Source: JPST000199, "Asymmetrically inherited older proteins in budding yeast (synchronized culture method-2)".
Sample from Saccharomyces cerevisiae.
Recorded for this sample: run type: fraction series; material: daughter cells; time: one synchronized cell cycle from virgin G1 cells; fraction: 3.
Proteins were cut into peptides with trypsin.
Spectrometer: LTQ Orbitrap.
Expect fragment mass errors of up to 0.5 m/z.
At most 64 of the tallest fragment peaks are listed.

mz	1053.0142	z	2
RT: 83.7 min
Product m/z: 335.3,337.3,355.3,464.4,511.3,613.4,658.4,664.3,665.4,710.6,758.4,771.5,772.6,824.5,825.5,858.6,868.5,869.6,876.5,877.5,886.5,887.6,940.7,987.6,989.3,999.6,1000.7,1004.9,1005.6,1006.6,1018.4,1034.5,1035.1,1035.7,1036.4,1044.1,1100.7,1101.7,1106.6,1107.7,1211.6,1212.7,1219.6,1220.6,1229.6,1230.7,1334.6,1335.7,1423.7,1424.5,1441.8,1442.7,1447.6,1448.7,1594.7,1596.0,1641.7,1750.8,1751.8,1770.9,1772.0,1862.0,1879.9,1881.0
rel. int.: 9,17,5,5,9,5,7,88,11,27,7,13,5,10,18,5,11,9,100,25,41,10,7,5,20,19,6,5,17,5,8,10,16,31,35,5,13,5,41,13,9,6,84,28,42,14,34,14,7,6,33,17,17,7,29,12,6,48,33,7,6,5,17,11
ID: KPEGVFLDITEPDSIEC(+57.02)R 99%
Modifications: carbamidomethylation on C17; Elemental formula: C91H145N23O32S; Calculated monoisotopic mass: 2104.0147 Da; Precursor error: -0.4 ppm; Bond coverage: 12 of 17; Protein: NAD-dependent malic enzyme, mitochondrial (MAE1, P36013); Order not fixed by the main ion series: G4-V5, P12-D13, S14-E16, C17-R18
Fragment ions: 335.3: y2, 664.3: y5, 876.5: y7, 1005.6: y8, 1106.6: y9, 1219.6: y10, 1334.6: y11, 1447.6: y12, 1594.7: y13, 1750.8: y15, 1879.9: y16, 940.7: y16^2, 989.3: y17^2, 355.3: b3, 511.3: b5, 658.4: b6, 771.5: b7, 886.5: b8, 999.6: b9, 1100.7: b10, 1229.6: b11, 1441.8: b13, 1770.9: b16, 987.6: y8-H2O, 1862.0: y16-H2O, 337.3: b3-H2O, 868.5: b8-H2O, 1423.7: b13-H2O, 858.6: a8, 1044.1: p-H2O^2, 665.4: y5 M+1, 772.6: b7 M+1, 877.5: y7 M+1, 887.6: b8 M+1, 1000.7: b9 M+1, 1006.6: y8 M+1, 1101.7: b10 M+1, 1107.7: y9 M+1, 1220.6: y10 M+1, 1230.7: b11 M+1, 1335.7: y11 M+1, 1424.5: b13-H2O M+1, 1442.7: b13 M+1, 1448.7: y12 M+1, 1751.8: y15 M+1, 1772.0: b16 M+1, 1881.0: y16 M+1